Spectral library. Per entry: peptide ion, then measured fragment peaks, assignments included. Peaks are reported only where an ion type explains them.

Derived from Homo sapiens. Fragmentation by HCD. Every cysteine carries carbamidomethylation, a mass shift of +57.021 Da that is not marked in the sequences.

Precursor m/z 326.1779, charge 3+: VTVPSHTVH
• 110.072 → 46 immonium H
• 138.066 → 1 y1-H2O
• 156.077 → 54 y1
• 157.097 → 9 int PS-CO
• 173.128 → 100 a2
• 183.113 → 11 b2-H2O
• 185.092 → 7 int PS
• 201.123 → 13 b2
• 221.103 → 4 int HT-H2O
• 225.097 → 9 int SH
• 237.134 → 2 y2-H2O
• 238.124 → 4 y4-H2O^2
• 239.114 → 7 int HT
• 247.129 → 10 y4^2
• 255.145 → 9 y2
• 281.639 → 4 y5-H2O^2
• 290.645 → 6 y5^2
• 304.140 → 4 int PSH-H2O
• 322.152 → 3 int PSH
• 330.166 → 7 y6-H2O^2
• 338.183 → 6 y3-H2O
• 339.172 → 30 y6^2
• 356.193 → 11 y3
• 423.199 → 11 int PSHT
• 425.215 → 4 int SHTV
• 475.242 → 5 y4-H2O
• 493.251 → 10 y4
• 522.267 → 8 int PSHTV
• 562.273 → 4 y5-H2O
• 580.283 → 14 y5
• 659.327 → 2 y6-H2O
• 677.335 → 13 y6
Assignment confidence: almost certain

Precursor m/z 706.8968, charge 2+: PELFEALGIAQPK
• 120.081 → 20 immonium F
• 129.103 → 9 y1-H2O
• 147.113 → 7 y1
• 199.108 → 43 a2
• 226.156 → 6 y2-H2O
• 227.103 → 100 b2
• 233.166 → 5 int LF-CO
• 243.134 → 4 int EL
• 244.166 → 47 y2
• 261.160 → 5 int LF
• 277.119 → 5 int FE
• 340.188 → 53 b3
• 348.157 → 6 int FEA
• 354.214 → 6 y3-H2O
• 355.196 → 8 y3-NH3
• 372.224 → 6 y3
• 390.203 → 4 int ELF
• 443.261 → 20 y4
• 459.263 → 12 a4
• 461.242 → 6 int LFEA
• 487.258 → 10 b4
• 556.343 → 5 y5
• 613.370 → 40 y6
• 616.297 → 12 b5
• 687.339 → 14 b6
• 697.892 → 2 prec-H2O^2
• 726.458 → 22 y7
• 797.492 → 32 y8
• 800.418 → 6 b7
• 857.443 → 10 b8
• 926.535 → 41 y9
• 1041.559 → 4 b10
• 1073.606 → 46 y10
• 1186.688 → 37 y11
• 1315.735 → 8 y12
Assignment confidence: almost certain

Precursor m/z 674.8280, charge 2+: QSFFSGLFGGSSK
• 101.071 → 15 a1
• 120.081 → 100 immonium F
• 129.102 → 9 y1-H2O
• 130.086 → 5 y1-NH3
• 147.113 → 12 y1
• 188.103 → 7 a2
• 198.087 → 14 b2-H2O
• 216.098 → 15 b2
• 234.144 → 5 y2
• 235.107 → 3 int SF
• 321.176 → 5 y3
• 345.154 → 13 b3-H2O
• 363.166 → 8 b3
• 378.200 → 6 y4
• 417.211 → 3 y5-H2O
• 435.219 → 16 y5
• 492.225 → 3 b4-H2O
• 493.208 → 5 b4-NH3
• 582.287 → 19 y6
• 665.826 → 33 prec-H2O^2
• 695.368 → 3 y7
• 752.389 → 25 y8
• 839.425 → 41 y9
• 986.492 → 18 y10
• 1133.558 → 13 y11
• 1220.594 → 3 y12
Assignment confidence: almost certain